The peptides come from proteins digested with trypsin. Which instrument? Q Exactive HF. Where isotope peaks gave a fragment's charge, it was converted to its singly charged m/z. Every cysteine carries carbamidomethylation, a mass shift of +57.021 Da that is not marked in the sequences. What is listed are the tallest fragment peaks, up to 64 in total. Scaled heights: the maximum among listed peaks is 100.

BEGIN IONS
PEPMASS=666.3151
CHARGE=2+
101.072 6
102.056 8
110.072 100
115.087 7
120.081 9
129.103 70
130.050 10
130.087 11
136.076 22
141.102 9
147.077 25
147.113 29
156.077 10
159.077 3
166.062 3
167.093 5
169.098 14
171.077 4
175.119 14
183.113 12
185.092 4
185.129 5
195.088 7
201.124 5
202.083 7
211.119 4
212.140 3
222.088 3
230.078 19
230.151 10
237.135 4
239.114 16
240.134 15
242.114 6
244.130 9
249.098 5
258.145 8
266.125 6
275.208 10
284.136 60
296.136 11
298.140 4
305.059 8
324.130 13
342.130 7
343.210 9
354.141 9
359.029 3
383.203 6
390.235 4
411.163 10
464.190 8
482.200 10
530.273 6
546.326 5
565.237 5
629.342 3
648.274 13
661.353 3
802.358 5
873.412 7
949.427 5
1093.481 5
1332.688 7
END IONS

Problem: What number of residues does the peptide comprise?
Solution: Peptide length = 11 residues.

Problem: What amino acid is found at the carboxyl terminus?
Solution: Glutamine (Q)

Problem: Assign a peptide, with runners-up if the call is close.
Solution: NDTKEDVFVHQ
Reliability: very high, 99%

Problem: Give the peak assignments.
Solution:
101.072 Q immonium
102.056 E immonium
110.072 H immonium
120.081 F immonium
130.050 y1-NH3
147.077 y1
202.083 a2
230.078 b2
266.125 y2-H2O
284.136 y2
383.203 y3
530.273 y4
629.342 y5
802.358 b7
873.412 y7
949.427 b8

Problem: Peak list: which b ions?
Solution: b2, b7 and b8.

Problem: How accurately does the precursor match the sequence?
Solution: The error is +0.2 ppm relative to the theoretical m/z of 666.3149.

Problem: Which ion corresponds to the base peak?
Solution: m/z 110.072 is H immonium: the immonium ion of histidine.

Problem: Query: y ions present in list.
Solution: y1, y2, y3, y4, y5 and y7.